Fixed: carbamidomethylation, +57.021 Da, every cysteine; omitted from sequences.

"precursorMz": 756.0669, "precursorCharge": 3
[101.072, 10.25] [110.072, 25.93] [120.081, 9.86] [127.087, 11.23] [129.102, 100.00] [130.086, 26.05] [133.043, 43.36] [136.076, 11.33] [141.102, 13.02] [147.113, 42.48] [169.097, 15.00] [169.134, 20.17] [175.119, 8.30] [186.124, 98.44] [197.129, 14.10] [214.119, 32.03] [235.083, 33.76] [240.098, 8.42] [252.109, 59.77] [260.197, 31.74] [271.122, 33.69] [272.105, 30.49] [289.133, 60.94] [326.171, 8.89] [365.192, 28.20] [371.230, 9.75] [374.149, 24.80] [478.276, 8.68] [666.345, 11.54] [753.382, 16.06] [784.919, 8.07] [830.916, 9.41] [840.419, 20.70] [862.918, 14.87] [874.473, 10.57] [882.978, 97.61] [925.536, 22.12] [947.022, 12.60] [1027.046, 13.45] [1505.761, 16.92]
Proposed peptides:
1. NVCKPVEETQRPPTLQEIK [90%]
Modified residues: only the fixed ones; Formula: C97H164N28O32S; Mass error: +0.1 ppm; Taxon: Homo sapiens; Neutral mass: 2265.179 Da; Order not shown by the fragments: N1-V2, P5-V6, E7-R11, P12-E17
Fragment annotation:
129.102	y1-H2O
186.124	a2
882.978	y15 2+
133.043	immonium C(cam)
147.113	y1
214.119	b2
260.197	y2
130.086	y1-NH3
374.149	b3
925.536	y8
1027.046	y17 2+
947.022	y16 2+
666.345	internal PPTLQE
874.473	y15-NH3 2+
101.072	immonium Q
371.230	y3-H2O
326.171	internal PVE
784.919	y13 2+

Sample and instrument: The sample comes from Homo sapiens. Conditions of this sample: material: peripheral blood mononuclear cells; treatment: inflammatory stimulation; extract: cytoplasmic protein fraction; method: Q Exactive, shotgun LC-MS/MS. Ions fragmented via HCD.